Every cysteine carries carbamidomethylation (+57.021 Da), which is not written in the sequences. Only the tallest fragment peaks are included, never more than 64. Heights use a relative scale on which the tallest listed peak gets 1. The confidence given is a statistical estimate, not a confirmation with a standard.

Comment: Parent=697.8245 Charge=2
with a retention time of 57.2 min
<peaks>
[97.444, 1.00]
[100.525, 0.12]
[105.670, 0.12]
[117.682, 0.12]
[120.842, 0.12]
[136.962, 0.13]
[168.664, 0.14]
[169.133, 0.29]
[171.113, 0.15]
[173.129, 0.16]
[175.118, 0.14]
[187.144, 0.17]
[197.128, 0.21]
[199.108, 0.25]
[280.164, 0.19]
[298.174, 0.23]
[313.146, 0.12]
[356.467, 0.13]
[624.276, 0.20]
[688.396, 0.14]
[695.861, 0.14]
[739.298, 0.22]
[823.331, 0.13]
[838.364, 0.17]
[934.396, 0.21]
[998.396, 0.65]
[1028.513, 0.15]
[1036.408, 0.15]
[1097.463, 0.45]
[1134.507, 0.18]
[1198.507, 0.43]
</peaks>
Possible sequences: {"VPTVCVDM[Oxidation]STNR": 0.99}
Mods: oxidation on M8; Elemental formula: C55H95N17O21S2; Theoretical neutral mass: 1393.6330 Da; Error: +1.0 ppm; Share of listed intensity explained: 57%; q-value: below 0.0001; Precursor neutral mass: 1393.634 Da
Fragment assignments: 175.118 = y1; 624.276 = y5; 739.298 = y6; 838.364 = y7; 998.396 = y8; 1097.463 = y9; 1198.507 = y10; 197.128 = b2; 298.174 = b3; 934.396 = y8-CH4SO; 1134.507 = y10-CH4SO; 280.164 = b3-H2O; 169.133 = a2; 171.113 = PT-CO internal; 199.108 = PT internal

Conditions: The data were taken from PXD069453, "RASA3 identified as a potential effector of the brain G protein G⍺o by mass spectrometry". This sample is of Mus musculus origin. Conditions of this sample: material: whole brain lysate immunoprecipitate; treatment: control IgG IP; extract: gel plug in-gel tryptic digest. Enzymatic digestion was performed using trypsin. Tandem mass spectra were obtained on Q Exactive Plus by means of HCD fragmentation.